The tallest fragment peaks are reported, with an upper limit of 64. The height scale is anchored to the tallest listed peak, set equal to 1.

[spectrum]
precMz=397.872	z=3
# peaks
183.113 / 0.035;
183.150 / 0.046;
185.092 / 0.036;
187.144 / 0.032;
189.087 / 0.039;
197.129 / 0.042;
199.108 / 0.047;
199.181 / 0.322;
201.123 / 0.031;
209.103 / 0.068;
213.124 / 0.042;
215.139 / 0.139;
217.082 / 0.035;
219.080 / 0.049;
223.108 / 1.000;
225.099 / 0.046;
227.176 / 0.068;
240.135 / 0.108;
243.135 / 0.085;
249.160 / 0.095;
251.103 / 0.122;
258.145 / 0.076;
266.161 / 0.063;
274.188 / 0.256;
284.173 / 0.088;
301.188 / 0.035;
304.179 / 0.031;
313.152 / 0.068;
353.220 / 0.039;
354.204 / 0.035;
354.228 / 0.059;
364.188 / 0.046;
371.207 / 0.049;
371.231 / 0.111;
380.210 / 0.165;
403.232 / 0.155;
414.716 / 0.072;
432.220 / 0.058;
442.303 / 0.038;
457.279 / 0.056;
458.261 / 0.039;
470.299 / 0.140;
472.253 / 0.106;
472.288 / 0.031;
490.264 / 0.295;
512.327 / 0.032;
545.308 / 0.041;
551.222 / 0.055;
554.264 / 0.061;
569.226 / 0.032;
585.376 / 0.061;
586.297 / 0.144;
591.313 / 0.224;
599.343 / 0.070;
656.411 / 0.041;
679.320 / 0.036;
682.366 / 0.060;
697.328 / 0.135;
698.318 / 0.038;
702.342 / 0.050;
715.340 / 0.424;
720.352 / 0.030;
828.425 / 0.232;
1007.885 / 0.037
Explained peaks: 223.108 = a2 | 715.340 = y6 | 828.425 = y7 | 586.297 = y5 | 697.328 = y6-H2O | 251.103 = b2 | 472.253 = y4 | 284.173 = y2 | 414.716 = y7(2+) | 266.161 = y2-H2O | 702.342 = b6-H2O | 371.207 = y3 | 364.188 = b3 | 698.318 = y6-NH3 | 720.352 = b6
Peptide candidates:
  SYIIENTSHK (secure, 99%)
Chemical formula: C52H82N14O18
Calculated monoisotopic mass: 1190.5932 Da
Source protein: Nucleoporin NUP120 (NUP120, P35729)
Residues: 726-735
Protein's organism: Saccharomyces cerevisiae

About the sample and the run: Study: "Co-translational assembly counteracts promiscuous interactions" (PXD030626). The analysed material came from Saccharomyces cerevisiae. The proteins had been digested by trypsin. Spectra from Orbitrap Fusion Lumos. The software merged each recognised isotope cluster into one peak at charge 1.